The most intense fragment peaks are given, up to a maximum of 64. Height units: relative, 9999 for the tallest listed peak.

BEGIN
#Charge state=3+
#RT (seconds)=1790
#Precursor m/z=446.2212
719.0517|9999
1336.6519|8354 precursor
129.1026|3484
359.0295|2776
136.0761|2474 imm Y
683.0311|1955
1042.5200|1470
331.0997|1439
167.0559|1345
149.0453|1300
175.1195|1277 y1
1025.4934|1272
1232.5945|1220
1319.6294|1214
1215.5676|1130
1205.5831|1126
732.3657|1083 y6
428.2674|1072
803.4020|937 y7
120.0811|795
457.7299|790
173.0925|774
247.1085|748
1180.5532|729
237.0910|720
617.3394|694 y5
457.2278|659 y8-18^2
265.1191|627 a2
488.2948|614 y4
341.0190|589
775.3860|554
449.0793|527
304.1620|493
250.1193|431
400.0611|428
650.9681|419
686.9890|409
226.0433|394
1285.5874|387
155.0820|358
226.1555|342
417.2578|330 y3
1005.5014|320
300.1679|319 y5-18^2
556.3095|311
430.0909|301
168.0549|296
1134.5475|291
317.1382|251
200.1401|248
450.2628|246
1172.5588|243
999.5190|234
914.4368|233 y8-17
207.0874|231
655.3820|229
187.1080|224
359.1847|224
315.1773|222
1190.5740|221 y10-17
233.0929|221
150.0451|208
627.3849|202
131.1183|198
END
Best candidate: EYLQADEANKR 0.90
Elemental formula: C56H89N17O21
Calculated monoisotopic mass: 1335.6419 Da
Error: -0.1 ppm
Bond coverage: 6 of 10
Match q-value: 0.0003
From protein: E3 ubiquitin-protein ligase RNF14 (RNF14, Q9UBS8)
Precursor neutral mass: 1335.642 Da
Residues whose order the peaks leave open: E1-Q4, N9-K10

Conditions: Species of origin: Homo sapiens. Sample details: material: lung tumor tissue; clinical group: non-small cell lung carcinoma; extract: MHC class I immunoprecipitation (W6/32), eluted peptides. Peptides analyzed as is, no protease digest. Note that the instrument was orbitrap.